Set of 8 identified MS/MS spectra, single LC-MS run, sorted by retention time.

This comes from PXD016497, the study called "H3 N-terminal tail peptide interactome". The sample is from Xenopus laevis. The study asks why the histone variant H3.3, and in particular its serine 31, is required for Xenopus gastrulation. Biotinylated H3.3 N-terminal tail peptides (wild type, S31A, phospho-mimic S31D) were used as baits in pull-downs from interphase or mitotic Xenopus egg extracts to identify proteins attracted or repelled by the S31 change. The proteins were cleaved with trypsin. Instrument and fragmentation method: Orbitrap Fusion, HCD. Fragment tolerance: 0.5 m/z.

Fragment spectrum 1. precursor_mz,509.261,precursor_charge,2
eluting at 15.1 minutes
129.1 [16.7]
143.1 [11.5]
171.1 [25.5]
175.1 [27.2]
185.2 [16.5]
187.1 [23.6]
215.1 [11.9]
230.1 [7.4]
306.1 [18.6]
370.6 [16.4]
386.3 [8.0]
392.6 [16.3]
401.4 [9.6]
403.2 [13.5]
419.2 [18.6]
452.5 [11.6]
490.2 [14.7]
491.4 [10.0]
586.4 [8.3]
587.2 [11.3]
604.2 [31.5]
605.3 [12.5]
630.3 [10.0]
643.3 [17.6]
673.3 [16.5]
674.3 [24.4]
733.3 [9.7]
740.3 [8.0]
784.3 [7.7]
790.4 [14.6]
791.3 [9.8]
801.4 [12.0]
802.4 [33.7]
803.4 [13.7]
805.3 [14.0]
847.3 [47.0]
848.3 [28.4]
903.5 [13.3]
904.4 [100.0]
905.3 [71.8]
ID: LGGGENAIMR (prob. 0.99)
Elemental formula: C41H72N14O14S
Backbone bonds with an ion: 9 of 9
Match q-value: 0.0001
Observed mass: 1016.507 Da
Assignments: [(904.4, "y9"), (905.3, "y9 isotope"), (847.3, "y8"), (604.2, "y5"), (848.3, "y8 isotope"), (175.1, "y1"), (171.1, "b2"), (306.1, "y2"), (419.2, "y3"), (490.2, "y4"), (790.4, "y7"), (605.3, "y5 isotope"), (143.1, "a2"), (587.2, "y5-NH3"), (733.3, "y6"), (386.3, "a5")]

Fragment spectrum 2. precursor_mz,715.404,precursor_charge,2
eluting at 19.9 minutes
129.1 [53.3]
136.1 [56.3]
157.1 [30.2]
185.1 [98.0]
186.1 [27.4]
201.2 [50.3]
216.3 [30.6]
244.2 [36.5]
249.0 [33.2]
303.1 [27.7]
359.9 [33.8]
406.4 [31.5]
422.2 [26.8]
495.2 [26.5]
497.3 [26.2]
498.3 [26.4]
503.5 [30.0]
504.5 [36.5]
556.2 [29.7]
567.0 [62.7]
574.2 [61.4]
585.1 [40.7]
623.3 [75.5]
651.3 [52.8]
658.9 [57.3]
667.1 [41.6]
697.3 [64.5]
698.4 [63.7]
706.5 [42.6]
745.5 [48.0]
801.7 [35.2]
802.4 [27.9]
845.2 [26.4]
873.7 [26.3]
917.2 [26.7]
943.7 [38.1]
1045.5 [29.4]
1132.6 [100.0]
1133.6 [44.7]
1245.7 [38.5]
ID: LAISEDQVATVRK (prob. 0.99)
Elemental formula: C61H108N18O21
Backbone bonds with an ion: 8 of 12
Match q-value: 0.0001
Observed mass: 1428.793 Da
Assignments: [(1132.6, "y10"), (185.1, "b2"), (623.3, "y11++"), (567.0, "y10++"), (574.2, "y5"), (658.9, "y12++"), (129.1, "y1-H2O"), (1133.6, "y10 isotope"), (706.5, "precursor-H2O++"), (1245.7, "y11"), (801.7, "y7"), (157.1, "a2"), (503.5, "y4"), (556.2, "y5-H2O"), (1045.5, "y9"), (303.1, "y2"), (497.3, "b5-NH3")]

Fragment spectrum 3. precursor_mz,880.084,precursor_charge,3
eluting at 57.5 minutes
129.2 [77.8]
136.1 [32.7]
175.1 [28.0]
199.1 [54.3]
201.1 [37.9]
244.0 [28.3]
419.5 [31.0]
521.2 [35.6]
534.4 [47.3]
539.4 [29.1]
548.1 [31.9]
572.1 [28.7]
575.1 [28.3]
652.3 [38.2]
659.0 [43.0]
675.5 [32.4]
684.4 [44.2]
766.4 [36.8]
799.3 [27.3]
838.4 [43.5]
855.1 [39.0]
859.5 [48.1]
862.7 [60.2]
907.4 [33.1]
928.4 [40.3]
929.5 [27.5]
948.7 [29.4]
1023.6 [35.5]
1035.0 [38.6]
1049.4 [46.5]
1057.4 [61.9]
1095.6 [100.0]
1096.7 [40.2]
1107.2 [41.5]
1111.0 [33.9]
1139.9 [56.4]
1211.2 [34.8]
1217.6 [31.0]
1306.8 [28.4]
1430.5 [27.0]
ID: LLVRGLGEQELDEEEEDYESSAK (prob. 0.99)
Elemental formula: C111H176N28O46
Backbone bonds with an ion: 11 of 22
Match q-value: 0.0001
Observed mass: 2637.230 Da
Assignments: [(1095.6, "b10"), (129.2, "y1-H2O"), (1057.4, "y9"), (199.1, "a2"), (684.4, "y6"), (838.4, "b8"), (928.4, "y8"), (1096.7, "b10 isotope"), (652.3, "b6"), (521.2, "y5"), (1211.2, "b21++"), (136.1, "immonium Y"), (548.1, "b10++"), (948.7, "b9-H2O"), (539.4, "b5"), (1306.8, "b12-NH3"), (929.5, "y8 isotope"), (799.3, "y7"), (1430.5, "y12")]

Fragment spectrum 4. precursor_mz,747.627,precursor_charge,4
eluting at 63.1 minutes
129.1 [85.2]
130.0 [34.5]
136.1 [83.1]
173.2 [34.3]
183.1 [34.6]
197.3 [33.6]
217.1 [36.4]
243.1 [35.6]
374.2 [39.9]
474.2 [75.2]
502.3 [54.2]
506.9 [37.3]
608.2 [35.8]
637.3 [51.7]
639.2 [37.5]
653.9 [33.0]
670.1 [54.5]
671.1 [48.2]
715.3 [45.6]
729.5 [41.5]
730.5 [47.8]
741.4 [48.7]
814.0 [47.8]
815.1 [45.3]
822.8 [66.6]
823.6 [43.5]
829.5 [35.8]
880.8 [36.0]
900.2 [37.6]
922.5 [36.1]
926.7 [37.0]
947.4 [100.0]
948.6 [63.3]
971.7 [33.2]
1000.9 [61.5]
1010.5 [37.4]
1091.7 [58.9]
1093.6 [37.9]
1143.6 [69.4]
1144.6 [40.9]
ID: MHAGQLMTVSSSLPFEGAPVPQNPHLKN (prob. 0.90)
Elemental formula: C131H207N37O39S2
Backbone bonds with an ion: 6 of 27
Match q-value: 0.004
Observed mass: 2986.479 Da
Assignments: [(947.4, "y8"), (1143.6, "y10"), (822.8, "y15++"), (948.6, "y8 isotope"), (1144.6, "y10 isotope"), (374.2, "y3"), (608.2, "y5"), (243.1, "y2-H2O"), (971.7, "b19++")]

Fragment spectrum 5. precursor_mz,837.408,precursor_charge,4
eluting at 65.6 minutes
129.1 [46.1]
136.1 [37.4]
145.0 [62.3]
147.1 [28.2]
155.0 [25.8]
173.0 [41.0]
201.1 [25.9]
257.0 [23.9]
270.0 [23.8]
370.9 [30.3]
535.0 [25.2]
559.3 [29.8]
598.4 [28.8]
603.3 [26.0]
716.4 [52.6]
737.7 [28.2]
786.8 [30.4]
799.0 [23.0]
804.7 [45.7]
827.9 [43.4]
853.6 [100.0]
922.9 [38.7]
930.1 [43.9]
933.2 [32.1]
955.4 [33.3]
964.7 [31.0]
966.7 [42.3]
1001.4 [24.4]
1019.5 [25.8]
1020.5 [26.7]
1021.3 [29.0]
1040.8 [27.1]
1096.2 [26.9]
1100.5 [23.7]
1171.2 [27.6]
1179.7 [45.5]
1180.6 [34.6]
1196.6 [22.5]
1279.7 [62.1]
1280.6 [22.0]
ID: ATDGSEDLSLEQQQHYWYTQHLLSLQQK (prob. 0.90)
Elemental formula: C147H220N40O50
Backbone bonds with an ion: 11 of 27
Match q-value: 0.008
Source protein: YLP motif-containing protein 1 (ylpm1.L, A0A1L8F978)
Position in protein: 176-203
Observed mass: 3345.603 Da
Assignments: [(853.6, "y20+++"), (145.0, "a2"), (1279.7, "y20++"), (716.4, "y6"), (129.1, "y1-H2O"), (1179.7, "y18++"), (966.7, "y8"), (173.0, "b2"), (922.9, "y14++"), (136.1, "immonium Y"), (786.8, "y18+++"), (598.4, "y10++"), (147.1, "y1"), (1020.5, "y25+++"), (603.3, "y5"), (155.0, "b2-H2O"), (1001.4, "y24+++"), (257.0, "y2-H2O"), (270.0, "b3-H2O"), (1100.5, "b11-H2O")]

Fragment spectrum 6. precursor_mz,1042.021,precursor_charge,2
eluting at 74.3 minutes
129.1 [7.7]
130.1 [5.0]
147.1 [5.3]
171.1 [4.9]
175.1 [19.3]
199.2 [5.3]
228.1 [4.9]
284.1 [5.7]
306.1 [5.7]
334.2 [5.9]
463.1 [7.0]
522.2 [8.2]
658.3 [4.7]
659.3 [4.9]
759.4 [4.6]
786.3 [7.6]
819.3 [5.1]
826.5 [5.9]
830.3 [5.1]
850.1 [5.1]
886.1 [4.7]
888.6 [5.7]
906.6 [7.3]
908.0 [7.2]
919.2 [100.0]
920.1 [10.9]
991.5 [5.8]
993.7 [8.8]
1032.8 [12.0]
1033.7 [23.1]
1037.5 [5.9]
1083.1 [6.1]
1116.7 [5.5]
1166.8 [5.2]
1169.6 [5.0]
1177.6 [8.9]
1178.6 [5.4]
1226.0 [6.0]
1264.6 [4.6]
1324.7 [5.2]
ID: MDLQRDFTVASPAEFVTR (prob. 0.90)
Elemental formula: C91H143N25O29S
Backbone bonds with an ion: 5 of 17
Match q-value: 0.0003
Source protein: acetyl-CoA carboxylase (acaca.S, A0A1L8H7I7)
Position in protein: 94-111
Observed mass: 2082.027 Da
Assignments: [(919.2, "y16++"), (175.1, "y1"), (1032.8, "precursor-H2O++"), (1177.6, "y11 or b10"), (522.2, "y4"), (1324.7, "y12"), (819.3, "y7"), (1264.6, "b11"), (759.4, "b6")]

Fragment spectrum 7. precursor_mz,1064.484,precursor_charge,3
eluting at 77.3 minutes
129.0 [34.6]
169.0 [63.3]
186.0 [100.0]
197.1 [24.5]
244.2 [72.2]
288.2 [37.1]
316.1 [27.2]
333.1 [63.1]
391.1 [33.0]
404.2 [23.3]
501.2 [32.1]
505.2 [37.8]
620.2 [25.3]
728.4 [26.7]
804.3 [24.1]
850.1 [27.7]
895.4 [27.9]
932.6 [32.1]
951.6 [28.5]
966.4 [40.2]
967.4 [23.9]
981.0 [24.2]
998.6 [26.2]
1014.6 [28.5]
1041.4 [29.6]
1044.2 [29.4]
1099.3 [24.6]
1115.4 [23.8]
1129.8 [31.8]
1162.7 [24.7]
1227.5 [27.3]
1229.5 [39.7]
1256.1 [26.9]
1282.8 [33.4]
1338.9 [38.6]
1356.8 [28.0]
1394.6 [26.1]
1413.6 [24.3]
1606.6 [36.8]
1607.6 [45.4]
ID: ANFANFANFNSHTGTNANANFAQFDNFPK (prob. 0.90)
Elemental formula: C143H195N41O44
Backbone bonds with an ion: 12 of 28
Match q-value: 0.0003
Source protein: Arf-GAP domain and FG repeat-containing protein 1 isoform X3 (agfg1.L, A0A8J0VDJ3)
Position in protein: 221-249
Observed mass: 3190.430 Da
Assignments: [(186.0, "b2"), (244.2, "y2"), (169.0, "b2-NH3"), (333.1, "b3"), (966.4, "y8"), (505.2, "y4"), (129.0, "y1-H2O"), (391.1, "y3"), (501.2, "b5-NH3"), (1041.4, "y19++"), (895.4, "y7"), (850.1, "y15++"), (1227.5, "y10"), (316.1, "b3-NH3"), (1394.6, "y25++ or y12-H2O"), (620.2, "y5"), (1162.7, "y21-H2O++"), (967.4, "y8 isotope"), (404.2, "b4")]

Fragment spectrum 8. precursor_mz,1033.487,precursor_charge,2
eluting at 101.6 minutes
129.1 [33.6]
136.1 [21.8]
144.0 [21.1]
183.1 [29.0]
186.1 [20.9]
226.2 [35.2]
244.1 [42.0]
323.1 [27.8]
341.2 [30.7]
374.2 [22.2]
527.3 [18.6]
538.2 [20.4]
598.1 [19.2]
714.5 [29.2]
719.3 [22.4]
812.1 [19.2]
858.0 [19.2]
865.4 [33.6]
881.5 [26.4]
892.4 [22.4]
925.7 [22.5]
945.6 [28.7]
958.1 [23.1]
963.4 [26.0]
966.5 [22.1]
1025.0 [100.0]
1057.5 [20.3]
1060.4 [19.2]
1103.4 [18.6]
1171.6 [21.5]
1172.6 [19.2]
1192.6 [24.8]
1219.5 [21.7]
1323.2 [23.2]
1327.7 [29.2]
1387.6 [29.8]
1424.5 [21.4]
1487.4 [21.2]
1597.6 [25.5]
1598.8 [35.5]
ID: QPNEPIDLYMVEVMEMK (prob. 0.90)
Elemental formula: C90H144N20O29S3
Backbone bonds with an ion: 5 of 16
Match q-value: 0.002
Observed mass: 2064.959 Da
Assignments: [(1025.0, "precursor-H2O++"), (226.2, "b2"), (129.1, "y1-H2O"), (865.4, "y7"), (1387.6, "y11"), (323.1, "b3-NH3"), (1597.6, "y13"), (136.1, "immonium Y"), (538.2, "y4")]